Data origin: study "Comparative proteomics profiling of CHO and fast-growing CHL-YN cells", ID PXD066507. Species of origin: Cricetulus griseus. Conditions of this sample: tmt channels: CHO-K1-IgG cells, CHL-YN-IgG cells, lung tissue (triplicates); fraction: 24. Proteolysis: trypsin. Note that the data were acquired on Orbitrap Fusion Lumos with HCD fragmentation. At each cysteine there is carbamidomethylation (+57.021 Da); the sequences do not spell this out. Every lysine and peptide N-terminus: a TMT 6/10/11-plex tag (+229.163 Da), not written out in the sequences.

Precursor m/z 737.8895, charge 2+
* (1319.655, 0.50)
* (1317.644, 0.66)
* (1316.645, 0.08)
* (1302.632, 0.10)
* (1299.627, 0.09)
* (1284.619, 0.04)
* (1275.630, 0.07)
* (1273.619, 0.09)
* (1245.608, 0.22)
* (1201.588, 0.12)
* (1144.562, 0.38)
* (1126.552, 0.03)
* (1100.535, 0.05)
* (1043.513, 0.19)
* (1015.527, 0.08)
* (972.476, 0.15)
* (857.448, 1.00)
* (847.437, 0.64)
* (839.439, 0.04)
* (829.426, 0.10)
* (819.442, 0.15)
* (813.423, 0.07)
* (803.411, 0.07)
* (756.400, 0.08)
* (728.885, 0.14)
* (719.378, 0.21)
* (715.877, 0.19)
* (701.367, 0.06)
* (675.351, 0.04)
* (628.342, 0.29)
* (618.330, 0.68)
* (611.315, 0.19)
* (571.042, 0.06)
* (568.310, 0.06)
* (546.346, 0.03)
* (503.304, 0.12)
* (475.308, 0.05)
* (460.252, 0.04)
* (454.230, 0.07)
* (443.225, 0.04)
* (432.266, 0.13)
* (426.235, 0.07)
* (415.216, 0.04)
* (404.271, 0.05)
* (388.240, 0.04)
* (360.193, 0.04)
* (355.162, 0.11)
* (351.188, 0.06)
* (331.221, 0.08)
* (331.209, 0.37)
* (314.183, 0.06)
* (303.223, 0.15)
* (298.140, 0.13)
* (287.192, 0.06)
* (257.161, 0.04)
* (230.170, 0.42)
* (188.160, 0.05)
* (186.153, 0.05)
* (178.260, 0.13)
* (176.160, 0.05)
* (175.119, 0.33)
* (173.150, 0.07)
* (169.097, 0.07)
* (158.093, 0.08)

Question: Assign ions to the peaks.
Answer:
m/z 175.119: y1 +R
m/z 331.209: y3 +GV
m/z 460.252: y4 +E
m/z 628.342: y6 +PA
m/z 756.400: y7 +Q
m/z 857.448: y8 +T
m/z 972.476: y9 +D
m/z 1043.513: y10 +A
m/z 331.221: b1 +T
m/z 432.266: b2 +T
m/z 503.304: b3 +A
m/z 618.330: b4 +D
m/z 719.378: b5 +T
m/z 847.437: b6 +Q
m/z 1015.527: b8 +PA
m/z 1144.562: b9 +E
m/z 1201.588: b10 +G
m/z 158.093: y1-NH3
m/z 257.161: y2-NH3
m/z 314.183: y3-NH3
m/z 443.225: y4-NH3
m/z 611.315: y6-NH3
m/z 839.439: y8-H2O
m/z 701.367: b5-H2O
m/z 829.426: b6-H2O
m/z 1126.552: b9-H2O
m/z 303.223: a1
m/z 404.271: a2
m/z 475.308: a3
m/z 819.442: a6
m/z 728.885: precursor-H2O++
m/z 169.097: internal PA
m/z 298.140: internal PAE
m/z 355.162: internal PAEG
m/z 454.230: internal PAEGV
m/z 230.170: cleaved tag

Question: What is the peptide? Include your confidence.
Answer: TTADTQPAEGVR
How sure: 99%

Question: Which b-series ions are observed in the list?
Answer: b1, b2, b3, b4, b5, b6, b8, b9 and b10.